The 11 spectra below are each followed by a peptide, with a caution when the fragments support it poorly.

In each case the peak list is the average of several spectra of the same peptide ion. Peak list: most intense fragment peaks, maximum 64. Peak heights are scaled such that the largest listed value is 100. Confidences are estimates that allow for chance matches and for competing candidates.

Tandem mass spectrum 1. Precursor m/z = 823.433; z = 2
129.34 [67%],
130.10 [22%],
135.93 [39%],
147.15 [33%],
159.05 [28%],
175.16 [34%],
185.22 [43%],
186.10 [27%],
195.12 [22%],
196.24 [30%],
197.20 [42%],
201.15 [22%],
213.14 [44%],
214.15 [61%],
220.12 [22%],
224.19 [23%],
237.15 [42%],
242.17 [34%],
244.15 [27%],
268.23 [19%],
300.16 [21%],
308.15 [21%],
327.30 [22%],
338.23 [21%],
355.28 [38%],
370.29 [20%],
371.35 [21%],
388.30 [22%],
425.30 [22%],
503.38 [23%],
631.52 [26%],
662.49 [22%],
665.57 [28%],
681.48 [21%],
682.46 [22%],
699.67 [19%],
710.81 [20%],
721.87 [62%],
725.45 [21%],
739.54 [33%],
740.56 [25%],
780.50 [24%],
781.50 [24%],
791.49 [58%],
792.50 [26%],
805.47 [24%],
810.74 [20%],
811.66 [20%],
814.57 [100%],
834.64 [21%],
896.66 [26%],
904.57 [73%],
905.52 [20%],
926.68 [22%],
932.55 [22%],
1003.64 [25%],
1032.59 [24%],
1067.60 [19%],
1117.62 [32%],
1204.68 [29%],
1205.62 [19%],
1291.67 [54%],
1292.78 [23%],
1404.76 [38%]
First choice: QLLSSNVLC[+57.0215]QDQLK (near certain, 99%)
Formula: C69H120N20O24S; Calculated mass: 1644.8505 Da; Backbone bonds with an ion: 11 of 13; Order not shown by the fragments: Q1-L2, Q12-L13
Fragment matches:
129.34 [67%] "none",
130.10 [22%] "none",
135.93 [39%] "none",
147.15 [33%] "y1",
159.05 [28%] "none",
175.16 [34%] "none",
185.22 [43%] "none",
186.10 [27%] "none",
195.12 [22%] "none",
196.24 [30%] "none",
197.20 [42%] "none",
201.15 [22%] "none",
213.14 [44%] "none",
214.15 [61%] "a2",
220.12 [22%] "none",
224.19 [23%] "b2-H2O",
237.15 [42%] "none",
242.17 [34%] "b2",
244.15 [27%] "none",
268.23 [19%] "none",
300.16 [21%] "none",
308.15 [21%] "none",
327.30 [22%] "a3",
338.23 [21%] "b3-NH3",
355.28 [38%] "b3",
370.29 [20%] "y3-H2O",
371.35 [21%] "y3-NH3",
388.30 [22%] "y3",
425.30 [22%] "b4-NH3",
503.38 [23%] "y4",
631.52 [26%] "y5",
662.49 [22%] "none",
665.57 [28%] "none",
681.48 [21%] "none",
682.46 [22%] "none",
699.67 [19%] "none",
710.81 [20%] "none",
721.87 [62%] "none",
725.45 [21%] "b7-NH3",
739.54 [33%] "none",
740.56 [25%] "none",
780.50 [24%] "none",
781.50 [24%] "none",
791.49 [58%] "y6",
792.50 [26%] "y6 M+1",
805.47 [24%] "none",
810.74 [20%] "none",
811.66 [20%] "none",
814.57 [100%] "prec-H2O++",
834.64 [21%] "none",
896.66 [26%] "none",
904.57 [73%] "y7",
905.52 [20%] "y7 M+1",
926.68 [22%] "none",
932.55 [22%] "none",
1003.64 [25%] "y8",
1032.59 [24%] "none",
1067.60 [19%] "none",
1117.62 [32%] "y9",
1204.68 [29%] "y10",
1205.62 [19%] "y10 M+1",
1291.67 [54%] "y11",
1292.78 [23%] "y11 M+1",
1404.76 [38%] "y12"

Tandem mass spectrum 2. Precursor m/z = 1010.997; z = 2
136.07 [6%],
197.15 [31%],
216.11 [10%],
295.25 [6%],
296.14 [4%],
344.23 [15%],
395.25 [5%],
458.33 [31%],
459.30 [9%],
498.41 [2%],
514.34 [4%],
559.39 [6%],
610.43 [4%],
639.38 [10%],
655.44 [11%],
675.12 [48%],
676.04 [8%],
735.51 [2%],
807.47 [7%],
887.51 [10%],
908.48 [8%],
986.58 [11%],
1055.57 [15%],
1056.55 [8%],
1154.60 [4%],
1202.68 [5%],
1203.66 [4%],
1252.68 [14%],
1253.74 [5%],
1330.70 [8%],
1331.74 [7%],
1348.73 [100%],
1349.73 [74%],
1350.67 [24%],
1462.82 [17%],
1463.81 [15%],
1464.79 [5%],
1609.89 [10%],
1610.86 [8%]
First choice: NTPVFNPPVFTSEEVSEK (very likely, 90%)
Formula: C91H137N21O31; Calculated mass: 2019.9789 Da; Backbone bonds with an ion: 8 of 17; Order not shown by the fragments: N1-T2, P3-V4, S12-K18
Fragment matches:
136.07 [6%] "none",
197.15 [31%] "none",
216.11 [10%] "b2",
295.25 [6%] "b3-H2O",
296.14 [4%] "none",
344.23 [15%] "none",
395.25 [5%] "b4-NH3",
458.33 [31%] "none",
459.30 [9%] "none",
498.41 [2%] "none",
514.34 [4%] "none",
559.39 [6%] "b5",
610.43 [4%] "none",
639.38 [10%] "none",
655.44 [11%] "b6-H2O",
675.12 [48%] "y12++",
676.04 [8%] "none",
735.51 [2%] "none",
807.47 [7%] "y7",
887.51 [10%] "none",
908.48 [8%] "y8",
986.58 [11%] "none",
1055.57 [15%] "y9",
1056.55 [8%] "y9 M+1",
1154.60 [4%] "y10",
1202.68 [5%] "none",
1203.66 [4%] "none",
1252.68 [14%] "none",
1253.74 [5%] "none",
1330.70 [8%] "y12-H2O",
1331.74 [7%] "none",
1348.73 [100%] "y12",
1349.73 [74%] "y12 M+1",
1350.67 [24%] "none",
1462.82 [17%] "y13",
1463.81 [15%] "y13 M+1",
1464.79 [5%] "none",
1609.89 [10%] "y14",
1610.86 [8%] "y14 M+1"

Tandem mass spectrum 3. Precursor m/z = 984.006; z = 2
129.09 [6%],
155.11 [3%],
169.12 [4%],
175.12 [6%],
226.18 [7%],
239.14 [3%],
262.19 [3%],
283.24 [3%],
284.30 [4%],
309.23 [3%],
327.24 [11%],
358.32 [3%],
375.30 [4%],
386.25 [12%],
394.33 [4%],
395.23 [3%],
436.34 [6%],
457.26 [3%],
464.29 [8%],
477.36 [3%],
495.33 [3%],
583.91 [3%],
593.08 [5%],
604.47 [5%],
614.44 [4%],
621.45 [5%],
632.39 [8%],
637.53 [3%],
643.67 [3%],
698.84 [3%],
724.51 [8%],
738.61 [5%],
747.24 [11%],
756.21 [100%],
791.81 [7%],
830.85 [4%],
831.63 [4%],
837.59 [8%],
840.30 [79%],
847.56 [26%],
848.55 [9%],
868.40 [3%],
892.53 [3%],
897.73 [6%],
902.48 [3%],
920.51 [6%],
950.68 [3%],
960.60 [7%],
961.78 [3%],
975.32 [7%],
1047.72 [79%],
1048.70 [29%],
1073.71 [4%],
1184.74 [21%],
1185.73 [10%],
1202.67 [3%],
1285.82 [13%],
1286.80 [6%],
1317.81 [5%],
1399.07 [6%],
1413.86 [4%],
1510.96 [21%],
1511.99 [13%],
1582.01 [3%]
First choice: [+42.0106]-MDPAPQTHPILSYVLSR (near certain, 99%)
Formula: C88H139N23O26S; Calculated mass: 1965.9982 Da; Backbone bonds with an ion: 15 of 16; Order not shown by the fragments: Y13-V14
Fragment matches:
129.09 [6%] "none",
155.11 [3%] "none",
169.12 [4%] "none",
175.12 [6%] "y1",
226.18 [7%] "none",
239.14 [3%] "none",
262.19 [3%] "y2",
283.24 [3%] "none",
284.30 [4%] "none",
309.23 [3%] "none",
327.24 [11%] "none",
358.32 [3%] "none",
375.30 [4%] "y3",
386.25 [12%] "b3",
394.33 [4%] "none",
395.23 [3%] "none",
436.34 [6%] "none",
457.26 [3%] "b4",
464.29 [8%] "none",
477.36 [3%] "none",
495.33 [3%] "none",
583.91 [3%] "none",
593.08 [5%] "y10++",
604.47 [5%] "none",
614.44 [4%] "none",
621.45 [5%] "none",
632.39 [8%] "none",
637.53 [3%] "y5",
643.67 [3%] "y11++",
698.84 [3%] "none",
724.51 [8%] "y6",
738.61 [5%] "none",
747.24 [11%] "none",
756.21 [100%] "y13++",
791.81 [7%] "none",
830.85 [4%] "none",
831.63 [4%] "none",
837.59 [8%] "y7",
840.30 [79%] "y15++",
847.56 [26%] "none",
848.55 [9%] "none",
868.40 [3%] "none",
892.53 [3%] "a8",
897.73 [6%] "y16++",
902.48 [3%] "b8-H2O",
920.51 [6%] "b8",
950.68 [3%] "y8",
960.60 [7%] "none",
961.78 [3%] "none",
975.32 [7%] "none",
1047.72 [79%] "y9",
1048.70 [29%] "y9 M+1",
1073.71 [4%] "none",
1184.74 [21%] "y10",
1185.73 [10%] "y10 M+1",
1202.67 [3%] "none",
1285.82 [13%] "y11",
1286.80 [6%] "y11 M+1",
1317.81 [5%] "none",
1399.07 [6%] "none",
1413.86 [4%] "y12",
1510.96 [21%] "y13",
1511.99 [13%] "y13 M+1",
1582.01 [3%] "y14"

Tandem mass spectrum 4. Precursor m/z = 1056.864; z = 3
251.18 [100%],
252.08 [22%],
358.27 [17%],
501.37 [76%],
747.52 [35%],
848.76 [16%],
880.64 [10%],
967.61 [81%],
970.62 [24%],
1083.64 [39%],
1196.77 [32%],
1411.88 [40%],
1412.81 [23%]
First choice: LHPPAPFLLPHYSTADSEIDGYFVPAGTR (toss-up, 60%)
Fragment matches:
251.18 [100%] "b2 or y5++",
252.08 [22%] "none",
358.27 [17%] "none",
501.37 [76%] "y5",
747.52 [35%] "y7",
848.76 [16%] "none",
880.64 [10%] "none",
967.61 [81%] "y9",
970.62 [24%] "none",
1083.64 [39%] "b10",
1196.77 [32%] "none",
1411.88 [40%] "none",
1412.81 [23%] "none"

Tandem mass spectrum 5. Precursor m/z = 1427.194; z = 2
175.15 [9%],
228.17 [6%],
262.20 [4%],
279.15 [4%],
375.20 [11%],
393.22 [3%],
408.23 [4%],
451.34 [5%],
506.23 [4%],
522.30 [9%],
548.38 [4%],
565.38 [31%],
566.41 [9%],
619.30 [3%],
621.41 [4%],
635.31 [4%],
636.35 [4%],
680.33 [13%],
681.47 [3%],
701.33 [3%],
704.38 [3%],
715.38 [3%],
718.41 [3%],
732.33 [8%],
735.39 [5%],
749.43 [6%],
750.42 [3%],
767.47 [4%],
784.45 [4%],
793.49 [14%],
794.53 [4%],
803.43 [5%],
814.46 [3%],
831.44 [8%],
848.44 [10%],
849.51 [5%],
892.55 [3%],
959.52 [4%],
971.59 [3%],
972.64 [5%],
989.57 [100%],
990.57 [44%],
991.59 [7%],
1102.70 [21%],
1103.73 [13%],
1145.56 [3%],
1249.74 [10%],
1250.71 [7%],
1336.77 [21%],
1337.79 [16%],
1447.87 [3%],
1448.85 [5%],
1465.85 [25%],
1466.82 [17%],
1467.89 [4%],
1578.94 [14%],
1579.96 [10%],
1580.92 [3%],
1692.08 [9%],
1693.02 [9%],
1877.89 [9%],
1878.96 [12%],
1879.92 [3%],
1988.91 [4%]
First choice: LNM[+15.9949]MENVQGELIESFLPVLDNFER (likely, 80%) or LNMM[+15.9949]ENVQGELIESFLPVLDNFER (long shot, 15%)
The site of the modification is ambiguous.
Fragment matches (first sequence):
175.15 [9%] "y1",
228.17 [6%] "b2",
262.20 [4%] "none",
279.15 [4%] "none",
375.20 [11%] "b3",
393.22 [3%] "none",
408.23 [4%] "none",
451.34 [5%] "y3",
506.23 [4%] "b4",
522.30 [9%] "none",
548.38 [4%] "y4-NH3",
565.38 [31%] "y4",
566.41 [9%] "y4 M+1",
619.30 [3%] "none",
621.41 [4%] "none",
635.31 [4%] "b5",
636.35 [4%] "none",
680.33 [13%] "y5",
681.47 [3%] "y5 M+1",
701.33 [3%] "none",
704.38 [3%] "none",
715.38 [3%] "none",
718.41 [3%] "none",
732.33 [8%] "b6-NH3",
735.39 [5%] "none",
749.43 [6%] "b6",
750.42 [3%] "b6 M+1",
767.47 [4%] "none",
784.45 [4%] "none",
793.49 [14%] "y6",
794.53 [4%] "y6 M+1",
803.43 [5%] "none",
814.46 [3%] "none",
831.44 [8%] "b7-NH3",
848.44 [10%] "b7",
849.51 [5%] "b7 M+1",
892.55 [3%] "y7",
959.52 [4%] "b8-NH3",
971.59 [3%] "y8-H2O",
972.64 [5%] "y8-NH3",
989.57 [100%] "y8",
990.57 [44%] "y8 M+1",
991.59 [7%] "none",
1102.70 [21%] "y9",
1103.73 [13%] "y9 M+1",
1145.56 [3%] "b10-NH3",
1249.74 [10%] "y10",
1250.71 [7%] "y10 M+1",
1336.77 [21%] "y11",
1337.79 [16%] "y11 M+1",
1447.87 [3%] "y12-H2O",
1448.85 [5%] "y12-NH3",
1465.85 [25%] "y12",
1466.82 [17%] "y12 M+1",
1467.89 [4%] "none",
1578.94 [14%] "y13",
1579.96 [10%] "y13 M+1",
1580.92 [3%] "none",
1692.08 [9%] "y14",
1693.02 [9%] "y14 M+1",
1877.89 [9%] "y16",
1878.96 [12%] "y16 M+1",
1879.92 [3%] "none",
1988.91 [4%] "none"

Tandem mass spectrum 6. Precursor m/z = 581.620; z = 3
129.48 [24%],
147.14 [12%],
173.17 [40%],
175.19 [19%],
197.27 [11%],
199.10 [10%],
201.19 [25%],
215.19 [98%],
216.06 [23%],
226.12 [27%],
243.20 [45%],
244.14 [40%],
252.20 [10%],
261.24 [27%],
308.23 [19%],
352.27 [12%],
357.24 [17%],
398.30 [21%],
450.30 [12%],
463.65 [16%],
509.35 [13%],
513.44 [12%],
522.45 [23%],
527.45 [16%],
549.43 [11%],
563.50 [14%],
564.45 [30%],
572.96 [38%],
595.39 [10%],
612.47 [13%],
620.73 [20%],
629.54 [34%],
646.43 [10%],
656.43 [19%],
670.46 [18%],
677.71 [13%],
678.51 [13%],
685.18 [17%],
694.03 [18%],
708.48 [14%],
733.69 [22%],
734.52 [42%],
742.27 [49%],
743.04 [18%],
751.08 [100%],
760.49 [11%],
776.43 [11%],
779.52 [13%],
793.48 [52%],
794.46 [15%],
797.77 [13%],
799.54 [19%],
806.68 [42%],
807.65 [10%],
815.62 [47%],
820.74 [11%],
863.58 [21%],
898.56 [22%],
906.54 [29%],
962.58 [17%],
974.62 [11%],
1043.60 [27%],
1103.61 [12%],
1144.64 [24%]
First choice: LENELTHLHEEHNK (near certain, 99%)
Formula: C74H115N23O26; Calculated mass: 1741.8384 Da; Backbone bonds with an ion: 13 of 13; Order not shown by the fragments: none
Fragment matches:
129.48 [24%] "none",
147.14 [12%] "y1",
173.17 [40%] "none",
175.19 [19%] "none",
197.27 [11%] "none",
199.10 [10%] "none",
201.19 [25%] "none",
215.19 [98%] "a2",
216.06 [23%] "none",
226.12 [27%] "none",
243.20 [45%] "b2",
244.14 [40%] "none",
252.20 [10%] "none",
261.24 [27%] "y2",
308.23 [19%] "none",
352.27 [12%] "none",
357.24 [17%] "b3",
398.30 [21%] "y3",
450.30 [12%] "none",
463.65 [16%] "none",
509.35 [13%] "y4-H2O",
513.44 [12%] "y8-H2O++",
522.45 [23%] "y8++",
527.45 [16%] "y4",
549.43 [11%] "none",
563.50 [14%] "none",
564.45 [30%] "none",
572.96 [38%] "y9++",
595.39 [10%] "none",
612.47 [13%] "none",
620.73 [20%] "none",
629.54 [34%] "y10++",
646.43 [10%] "none",
656.43 [19%] "y5",
670.46 [18%] "none",
677.71 [13%] "none",
678.51 [13%] "none",
685.18 [17%] "none",
694.03 [18%] "y11++",
708.48 [14%] "none",
733.69 [22%] "none",
734.52 [42%] "none",
742.27 [49%] "b12++",
743.04 [18%] "none",
751.08 [100%] "y12++",
760.49 [11%] "none",
776.43 [11%] "y6-NH3",
779.52 [13%] "none",
793.48 [52%] "y6",
794.46 [15%] "y6 M+1",
797.77 [13%] "none",
799.54 [19%] "none",
806.68 [42%] "none",
807.65 [10%] "none",
815.62 [47%] "y13++",
820.74 [11%] "none",
863.58 [21%] "none",
898.56 [22%] "none",
906.54 [29%] "y7",
962.58 [17%] "none",
974.62 [11%] "none",
1043.60 [27%] "y8",
1103.61 [12%] "none",
1144.64 [24%] "y9"

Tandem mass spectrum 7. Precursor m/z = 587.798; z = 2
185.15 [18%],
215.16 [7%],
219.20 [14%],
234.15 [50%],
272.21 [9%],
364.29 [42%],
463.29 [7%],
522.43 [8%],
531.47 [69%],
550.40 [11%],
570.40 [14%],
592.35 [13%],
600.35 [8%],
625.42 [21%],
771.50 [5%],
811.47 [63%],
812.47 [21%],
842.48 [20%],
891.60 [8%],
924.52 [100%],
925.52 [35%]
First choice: LHLGEYEWK (near certain, 99%)
Formula: C56H79N13O15; Calculated mass: 1173.5819 Da; Backbone bonds with an ion: 5 of 8; Order not shown by the fragments: G4-E5, Y6-E7, W8-K9
Fragment matches:
185.15 [18%] "none",
215.16 [7%] "none",
219.20 [14%] "none",
234.15 [50%] "none",
272.21 [9%] "none",
364.29 [42%] "b3",
463.29 [7%] "none",
522.43 [8%] "y8-H2O++ or a5",
531.47 [69%] "y8++",
550.40 [11%] "b5",
570.40 [14%] "none",
592.35 [13%] "none",
600.35 [8%] "none",
625.42 [21%] "y4",
771.50 [5%] "none",
811.47 [63%] "y6",
812.47 [21%] "y6 M+1",
842.48 [20%] "b7",
891.60 [8%] "none",
924.52 [100%] "y7",
925.52 [35%] "y7 M+1"

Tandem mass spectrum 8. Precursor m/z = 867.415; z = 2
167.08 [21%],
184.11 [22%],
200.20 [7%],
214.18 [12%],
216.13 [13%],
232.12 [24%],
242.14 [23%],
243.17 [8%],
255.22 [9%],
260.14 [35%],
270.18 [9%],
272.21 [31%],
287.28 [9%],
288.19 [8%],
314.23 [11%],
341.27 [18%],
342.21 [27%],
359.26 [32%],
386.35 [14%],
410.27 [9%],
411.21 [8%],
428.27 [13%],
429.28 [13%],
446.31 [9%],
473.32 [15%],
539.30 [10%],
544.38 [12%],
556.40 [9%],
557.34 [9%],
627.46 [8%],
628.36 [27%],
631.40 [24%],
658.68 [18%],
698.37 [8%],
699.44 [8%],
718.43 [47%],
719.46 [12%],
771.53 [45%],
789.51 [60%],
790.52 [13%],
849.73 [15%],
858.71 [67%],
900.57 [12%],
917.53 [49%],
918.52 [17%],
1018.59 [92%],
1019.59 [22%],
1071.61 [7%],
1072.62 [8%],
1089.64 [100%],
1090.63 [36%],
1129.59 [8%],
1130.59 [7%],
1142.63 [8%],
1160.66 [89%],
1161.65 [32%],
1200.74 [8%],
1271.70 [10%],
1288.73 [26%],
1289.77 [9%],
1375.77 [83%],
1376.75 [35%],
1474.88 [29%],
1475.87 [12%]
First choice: QMVSQAATQASSASNPR (near certain, 99%)
Formula: C68H116N24O27S; Calculated mass: 1732.8162 Da; Backbone bonds with an ion: 14 of 16; Order not shown by the fragments: Q1-M2, P16-R17
Fragment matches:
167.08 [21%] "none",
184.11 [22%] "none",
200.20 [7%] "none",
214.18 [12%] "none",
216.13 [13%] "none",
232.12 [24%] "a2",
242.14 [23%] "b2-H2O",
243.17 [8%] "none",
255.22 [9%] "y2-NH3",
260.14 [35%] "b2",
270.18 [9%] "none",
272.21 [31%] "y2",
287.28 [9%] "none",
288.19 [8%] "none",
314.23 [11%] "none",
341.27 [18%] "b3-H2O",
342.21 [27%] "b3-NH3",
359.26 [32%] "b3",
386.35 [14%] "y3",
410.27 [9%] "none",
411.21 [8%] "none",
428.27 [13%] "b4-H2O",
429.28 [13%] "b4-NH3",
446.31 [9%] "b4",
473.32 [15%] "y4",
539.30 [10%] "none",
544.38 [12%] "y5",
556.40 [9%] "b5-H2O",
557.34 [9%] "b5-NH3",
627.46 [8%] "b6-H2O",
628.36 [27%] "b6-NH3",
631.40 [24%] "y6",
658.68 [18%] "none",
698.37 [8%] "b7-H2O",
699.44 [8%] "none",
718.43 [47%] "y7",
719.46 [12%] "y7 M+1",
771.53 [45%] "none",
789.51 [60%] "y8",
790.52 [13%] "y8 M+1",
849.73 [15%] "none",
858.71 [67%] "prec-H2O++",
900.57 [12%] "y9-NH3",
917.53 [49%] "y9",
918.52 [17%] "y9 M+1",
1018.59 [92%] "y10",
1019.59 [22%] "y10 M+1",
1071.61 [7%] "y11-H2O",
1072.62 [8%] "y11-NH3",
1089.64 [100%] "y11",
1090.63 [36%] "y11 M+1",
1129.59 [8%] "none",
1130.59 [7%] "none",
1142.63 [8%] "y12-H2O",
1160.66 [89%] "y12",
1161.65 [32%] "y12 M+1",
1200.74 [8%] "none",
1271.70 [10%] "y13-NH3",
1288.73 [26%] "y13",
1289.77 [9%] "y13 M+1",
1375.77 [83%] "y14",
1376.75 [35%] "y14 M+1",
1474.88 [29%] "y15",
1475.87 [12%] "y15 M+1"

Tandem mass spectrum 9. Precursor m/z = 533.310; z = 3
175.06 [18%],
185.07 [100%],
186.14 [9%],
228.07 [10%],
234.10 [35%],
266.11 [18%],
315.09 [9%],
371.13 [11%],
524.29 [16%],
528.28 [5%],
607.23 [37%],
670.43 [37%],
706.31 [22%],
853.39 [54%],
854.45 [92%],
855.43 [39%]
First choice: PSVSSASKPSPLLLSK (very likely, 90%)
Formula: C71H124N18O23; Calculated mass: 1596.9087 Da; Backbone bonds with an ion: 5 of 15; Order not shown by the fragments: P1-S2, V3-S4, S5-K8, P9-S10, P11-L14, S15-K16
Fragment matches:
175.06 [18%] "none",
185.07 [100%] "b2",
186.14 [9%] "none",
228.07 [10%] "none",
234.10 [35%] "y2",
266.11 [18%] "b3-H2O",
315.09 [9%] "none",
371.13 [11%] "b4",
524.29 [16%] "none",
528.28 [5%] "none",
607.23 [37%] "none",
670.43 [37%] "y6",
706.31 [22%] "none",
853.39 [54%] "none",
854.45 [92%] "y8",
855.43 [39%] "y8 M+1"

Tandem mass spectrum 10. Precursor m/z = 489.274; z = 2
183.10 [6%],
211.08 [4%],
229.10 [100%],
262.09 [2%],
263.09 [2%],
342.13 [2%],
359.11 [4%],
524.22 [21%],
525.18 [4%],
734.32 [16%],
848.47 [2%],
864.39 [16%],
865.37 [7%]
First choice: LLNLSDFR (very likely, 90%)
Formula: C44H72N12O13; Calculated mass: 976.5342 Da; Backbone bonds with an ion: 2 of 7; Order not shown by the fragments: L2-L4, S5-R8
Fragment matches:
183.10 [6%] "none",
211.08 [4%] "none",
229.10 [100%] "none",
262.09 [2%] "none",
263.09 [2%] "y4++",
342.13 [2%] "none",
359.11 [4%] "none",
524.22 [21%] "y4",
525.18 [4%] "y4 M+1",
734.32 [16%] "y6-NH3",
848.47 [2%] "none",
864.39 [16%] "y7",
865.37 [7%] "y7 M+1"

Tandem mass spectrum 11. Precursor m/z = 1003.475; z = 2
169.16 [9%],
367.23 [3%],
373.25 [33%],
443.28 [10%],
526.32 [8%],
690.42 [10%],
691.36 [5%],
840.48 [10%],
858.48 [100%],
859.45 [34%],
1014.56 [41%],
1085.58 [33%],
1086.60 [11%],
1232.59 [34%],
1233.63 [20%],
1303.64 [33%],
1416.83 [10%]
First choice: M[+15.9949]IEEALAFAGVPASDDPEK (very likely, 90%)
Formula: C87H136N20O32S; Calculated mass: 2004.9350 Da; Backbone bonds with an ion: 8 of 18; Order not shown by the fragments: M1-A5, G10-V11, P12-A13, S14-D16, P17-K19
Fragment matches:
169.16 [9%] "none",
367.23 [3%] "none",
373.25 [33%] "y3",
443.28 [10%] "none",
526.32 [8%] "none",
690.42 [10%] "y6",
691.36 [5%] "y6 M+1",
840.48 [10%] "y8-H2O",
858.48 [100%] "y8",
859.45 [34%] "y8 M+1",
1014.56 [41%] "y10",
1085.58 [33%] "y11",
1086.60 [11%] "y11 M+1",
1232.59 [34%] "y12",
1233.63 [20%] "y12 M+1",
1303.64 [33%] "y13",
1416.83 [10%] "y14"

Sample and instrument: This one is from Zea mays. Tandem mass spectra were obtained by HCD. Expect fragment mass errors of up to 0.5 m/z.